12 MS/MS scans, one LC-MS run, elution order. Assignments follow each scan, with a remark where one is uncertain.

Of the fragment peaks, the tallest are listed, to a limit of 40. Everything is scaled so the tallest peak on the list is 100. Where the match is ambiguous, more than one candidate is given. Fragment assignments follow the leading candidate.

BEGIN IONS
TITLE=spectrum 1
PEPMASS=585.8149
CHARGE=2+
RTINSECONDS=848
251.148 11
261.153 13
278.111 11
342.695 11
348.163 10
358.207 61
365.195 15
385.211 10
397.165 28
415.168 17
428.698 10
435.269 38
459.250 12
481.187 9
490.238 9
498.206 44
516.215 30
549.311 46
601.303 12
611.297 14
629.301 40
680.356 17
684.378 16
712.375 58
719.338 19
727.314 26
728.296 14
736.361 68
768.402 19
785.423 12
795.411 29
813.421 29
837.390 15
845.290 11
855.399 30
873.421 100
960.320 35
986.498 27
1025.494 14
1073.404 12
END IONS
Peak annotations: [(251.15, "internal IH"), (261.15, "y2+"), (278.11, "internal NY"), (358.21, "y3+"), (415.17, "internal HNY"), (428.70, "y7-NH3++"), (435.27, "b4+"), (459.25, "y4+"), (516.22, "internal HNYT"), (549.31, "b5+"), (684.38, "a6+"), (712.38, "b6+"), (719.34, "y6-NH3+"), (736.36, "y6+"), (785.42, "a7+"), (795.41, "b7-H2O+"), (813.42, "b7+"), (855.40, "y7-H2O+"), (873.42, "y7+"), (986.50, "y8+")]
Sequence: AIIHNYTPNK (confidence 0.99)
Neutral mass: 1169.615 Da

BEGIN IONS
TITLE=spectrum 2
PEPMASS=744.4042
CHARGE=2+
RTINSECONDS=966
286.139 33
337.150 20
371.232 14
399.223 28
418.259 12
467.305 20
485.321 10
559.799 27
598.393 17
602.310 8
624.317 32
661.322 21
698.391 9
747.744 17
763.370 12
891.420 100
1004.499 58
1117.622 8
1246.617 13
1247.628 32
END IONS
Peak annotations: [(371.23, "b3+"), (661.32, "y5+"), (891.42, "y7+"), (1004.50, "y8+"), (1246.62, "y10+")]
Sequence: LKEILETEDKNR (confidence 0.90)
Neutral mass: 1486.794 Da

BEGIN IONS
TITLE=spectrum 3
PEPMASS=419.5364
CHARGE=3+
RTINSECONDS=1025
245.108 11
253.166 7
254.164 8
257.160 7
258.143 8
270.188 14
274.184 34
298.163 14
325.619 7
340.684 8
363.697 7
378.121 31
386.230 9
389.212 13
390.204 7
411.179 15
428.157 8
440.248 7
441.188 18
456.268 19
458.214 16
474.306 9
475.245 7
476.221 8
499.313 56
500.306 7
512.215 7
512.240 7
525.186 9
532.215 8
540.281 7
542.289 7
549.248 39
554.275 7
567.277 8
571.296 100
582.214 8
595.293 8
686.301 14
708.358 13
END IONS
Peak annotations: [(253.17, "b2-NH3+"), (257.16, "y2-NH3+"), (270.19, "b2+"), (274.18, "y2+"), (389.21, "y3+"), (456.27, "b3+"), (458.21, "internal RWD"), (532.22, "y4-NH3+"), (549.25, "y4+"), (554.28, "b4-NH3+"), (571.30, "b4+"), (686.30, "y5+"), (708.36, "b5+")]
Sequence: LRWDHC[+57.0215]DVR (confidence 0.99)
Neutral mass: 1255.587 Da

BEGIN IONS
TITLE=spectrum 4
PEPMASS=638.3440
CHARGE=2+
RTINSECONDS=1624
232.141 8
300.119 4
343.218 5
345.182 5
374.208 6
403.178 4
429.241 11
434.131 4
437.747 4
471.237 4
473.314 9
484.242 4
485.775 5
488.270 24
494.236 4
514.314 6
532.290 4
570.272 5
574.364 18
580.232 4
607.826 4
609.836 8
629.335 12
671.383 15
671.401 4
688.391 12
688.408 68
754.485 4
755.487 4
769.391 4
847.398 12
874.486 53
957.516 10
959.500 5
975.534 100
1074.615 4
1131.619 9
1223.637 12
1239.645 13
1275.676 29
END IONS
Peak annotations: [(232.14, "y2+"), (437.75, "y7++"), (473.31, "y4+"), (488.27, "y8++"), (570.27, "b6-H2O+"), (574.36, "y5+"), (609.84, "y11++"), (629.34, "p-H2O++"), (671.38, "y6-NH3+"), (688.41, "y6+"), (874.49, "y7+"), (957.52, "y8-H2O+"), (975.53, "y8+"), (1074.62, "y9+"), (1131.62, "y10+"), (1275.68, "p+")]
Sequence: GSGVTWNTLKGR (confidence 0.99)
Neutral mass: 1274.673 Da

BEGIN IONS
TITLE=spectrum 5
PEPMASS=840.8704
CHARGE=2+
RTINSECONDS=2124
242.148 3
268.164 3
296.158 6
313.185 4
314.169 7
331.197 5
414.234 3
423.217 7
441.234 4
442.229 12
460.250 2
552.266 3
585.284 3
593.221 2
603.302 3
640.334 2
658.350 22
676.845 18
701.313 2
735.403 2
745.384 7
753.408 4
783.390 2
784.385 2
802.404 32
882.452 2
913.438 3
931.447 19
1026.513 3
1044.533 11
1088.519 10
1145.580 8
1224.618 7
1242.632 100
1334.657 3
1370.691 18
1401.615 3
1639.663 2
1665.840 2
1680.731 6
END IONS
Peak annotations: [(593.22, "b5+"), (701.31, "y12-NH3++"), (1088.52, "y9+"), (1401.62, "y12-NH3+"), (1680.73, "p+")]
Sequence: FDQSDPC[+57.0215]YAALEHK (confidence 0.60)
Neutral mass: 1679.726 Da

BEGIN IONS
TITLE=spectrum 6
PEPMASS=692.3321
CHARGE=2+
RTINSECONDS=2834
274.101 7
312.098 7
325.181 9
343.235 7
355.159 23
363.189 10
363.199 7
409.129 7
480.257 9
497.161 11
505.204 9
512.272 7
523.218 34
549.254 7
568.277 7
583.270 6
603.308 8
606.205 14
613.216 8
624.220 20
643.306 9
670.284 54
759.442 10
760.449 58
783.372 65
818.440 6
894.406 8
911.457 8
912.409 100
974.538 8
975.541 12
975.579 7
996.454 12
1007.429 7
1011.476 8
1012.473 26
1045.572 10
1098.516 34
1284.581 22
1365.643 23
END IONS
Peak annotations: [(274.10, "internal GES"), (355.16, "b4-H2O+"), (363.19, "y3+"), (505.20, "y4-H2O+"), (523.22, "y4+"), (583.27, "b6-H2O+"), (670.28, "y5+"), (783.37, "y6+"), (894.41, "y7-H2O+"), (912.41, "y7+"), (1011.48, "y8+"), (1098.52, "y9+"), (1284.58, "y11+")]
Sequence: VGESVEIFC[+57.0215]SEK (confidence 0.90)
Neutral mass: 1382.650 Da

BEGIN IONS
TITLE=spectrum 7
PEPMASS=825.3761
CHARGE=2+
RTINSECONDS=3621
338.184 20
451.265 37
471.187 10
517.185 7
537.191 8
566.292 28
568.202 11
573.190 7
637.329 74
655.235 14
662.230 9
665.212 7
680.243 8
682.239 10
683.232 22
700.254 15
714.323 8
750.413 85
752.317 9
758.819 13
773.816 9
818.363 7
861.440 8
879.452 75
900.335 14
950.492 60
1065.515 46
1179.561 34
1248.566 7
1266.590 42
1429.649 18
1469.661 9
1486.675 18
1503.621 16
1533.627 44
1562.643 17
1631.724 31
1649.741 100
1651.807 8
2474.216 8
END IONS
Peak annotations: [(338.18, "y2+"), (451.27, "y3+"), (471.19, "b4+"), (566.29, "y4+"), (568.20, "b5-NH3+"), (637.33, "y5+"), (682.24, "b6-H2O+"), (683.23, "b6-NH3+"), (700.25, "b6+"), (750.41, "y6+"), (861.44, "y7-H2O+"), (879.45, "y7+"), (900.34, "b8+"), (950.49, "y8+"), (1065.52, "y9+"), (1179.56, "y10+"), (1266.59, "y11+"), (1429.65, "y12+"), (1469.66, "y13-NH3+"), (1486.68, "y13+"), (1649.74, "p+")]
Sequence: YGYSNDAEIADLYR (confidence 0.99)
Neutral mass: 1648.738 Da

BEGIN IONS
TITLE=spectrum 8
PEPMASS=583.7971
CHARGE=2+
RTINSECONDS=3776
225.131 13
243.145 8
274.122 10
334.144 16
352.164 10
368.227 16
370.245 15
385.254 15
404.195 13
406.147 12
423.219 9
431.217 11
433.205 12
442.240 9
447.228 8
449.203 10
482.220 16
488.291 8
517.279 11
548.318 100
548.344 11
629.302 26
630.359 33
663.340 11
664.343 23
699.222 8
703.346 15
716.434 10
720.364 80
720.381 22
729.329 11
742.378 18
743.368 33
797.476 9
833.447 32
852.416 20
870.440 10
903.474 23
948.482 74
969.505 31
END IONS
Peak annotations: [(334.14, "b3+"), (368.23, "y3-NH3+"), (385.25, "y3+"), (433.21, "internal FDIG"), (447.23, "b4+"), (449.20, "internal IGDY"), (548.32, "y4+"), (663.34, "y5+"), (703.35, "y6-NH3+"), (720.36, "y6+"), (833.45, "y7+"), (948.48, "y8+")]
Sequence: AFDIGDYPIR (confidence 0.99)
Neutral mass: 1165.580 Da

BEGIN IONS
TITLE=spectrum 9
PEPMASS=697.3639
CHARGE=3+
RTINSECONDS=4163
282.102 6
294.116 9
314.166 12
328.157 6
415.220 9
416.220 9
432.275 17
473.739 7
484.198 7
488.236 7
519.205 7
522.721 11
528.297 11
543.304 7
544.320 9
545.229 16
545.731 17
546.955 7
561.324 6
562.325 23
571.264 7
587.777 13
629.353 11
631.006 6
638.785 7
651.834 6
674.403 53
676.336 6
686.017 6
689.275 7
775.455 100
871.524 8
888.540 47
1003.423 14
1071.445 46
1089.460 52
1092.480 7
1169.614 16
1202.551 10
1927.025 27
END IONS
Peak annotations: [(415.22, "internal TLEA"), (432.28, "y4+"), (543.30, "y5-H2O+"), (545.23, "b11++"), (545.73, "b11++ 13C"), (561.32, "y5+"), (571.26, "b6+"), (674.40, "y6+"), (775.46, "y7+"), (871.52, "y8-NH3+"), (888.54, "y8+"), (1071.45, "b11-H2O+"), (1089.46, "b11+"), (1202.55, "b12+"), (1927.03, "y19+")]
Sequence: YGGGVHSTQDSILTLEALTK (confidence 0.90)
Neutral mass: 2089.070 Da

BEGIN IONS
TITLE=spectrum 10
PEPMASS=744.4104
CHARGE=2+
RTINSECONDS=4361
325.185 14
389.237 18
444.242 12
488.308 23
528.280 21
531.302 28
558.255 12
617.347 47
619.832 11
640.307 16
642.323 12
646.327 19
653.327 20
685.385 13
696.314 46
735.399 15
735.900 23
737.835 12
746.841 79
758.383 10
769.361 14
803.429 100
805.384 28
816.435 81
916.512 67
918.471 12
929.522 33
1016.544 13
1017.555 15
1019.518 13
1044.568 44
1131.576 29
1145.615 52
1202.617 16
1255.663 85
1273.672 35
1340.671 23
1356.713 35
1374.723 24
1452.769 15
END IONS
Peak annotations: [(325.19, "b3-H2O+"), (389.24, "y3+"), (444.24, "b4+"), (488.31, "y4+"), (528.28, "internal IWEV"), (617.35, "y5+"), (685.39, "b6+"), (735.40, "p-H2O++"), (735.90, "p-NH3++"), (803.43, "y6+"), (916.51, "y7+"), (1044.57, "y8+"), (1145.62, "y9+"), (1255.66, "y10-H2O+"), (1273.67, "y10+"), (1356.71, "y11-H2O+"), (1374.72, "y11+")]
Sequence: LTQTQIWEVIEK (confidence 0.99)
Neutral mass: 1486.806 Da
Further peaks fit a co-eluting peptide: GINADSLAVDWVAR (2+), giving y4+ 531.30, y5+ 646.33, y7+ 816.44, y8+ 929.52, y9+ 1016.54, y10+ 1131.58, y11+ 1202.62

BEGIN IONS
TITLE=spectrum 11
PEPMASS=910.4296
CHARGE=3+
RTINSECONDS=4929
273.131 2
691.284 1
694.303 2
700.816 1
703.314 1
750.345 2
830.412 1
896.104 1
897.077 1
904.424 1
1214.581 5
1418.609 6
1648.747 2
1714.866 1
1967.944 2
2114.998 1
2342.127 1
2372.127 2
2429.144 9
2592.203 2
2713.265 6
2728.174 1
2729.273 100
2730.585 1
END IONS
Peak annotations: [(273.13, "a2+"), (904.42, "p-H2O+++"), (2342.13, "y21+"), (2429.14, "y22+"), (2592.20, "y23+"), (2729.27, "p+")]
Sequence: HYSGAYSTFGHGDENTWLTAFVLR (confidence 0.60)
Neutral mass: 2728.267 Da

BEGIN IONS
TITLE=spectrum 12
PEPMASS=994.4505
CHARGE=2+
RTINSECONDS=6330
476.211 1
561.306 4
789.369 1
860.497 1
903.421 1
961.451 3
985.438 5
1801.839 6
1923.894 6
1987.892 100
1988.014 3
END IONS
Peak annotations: [(561.31, "b5+"), (985.44, "p-H2O++"), (1801.84, "y15+"), (1987.89, "p+")]
Sequence: ADFKVDEDTTVQVDM[+15.9949]MK (confidence 0.30); or ADFKVDEDTTVQVDMM[+15.9949]K (confidence 0.30)
Neutral mass: 1986.886 Da

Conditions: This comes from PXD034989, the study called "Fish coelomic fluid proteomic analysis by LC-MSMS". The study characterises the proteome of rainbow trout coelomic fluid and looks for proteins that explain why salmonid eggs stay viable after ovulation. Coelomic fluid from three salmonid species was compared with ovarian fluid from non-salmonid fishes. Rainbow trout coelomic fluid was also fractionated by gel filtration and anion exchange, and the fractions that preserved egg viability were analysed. Proteolytic enzyme: trypsin. The experiment used timsTOF Pro as its mass spectrometer.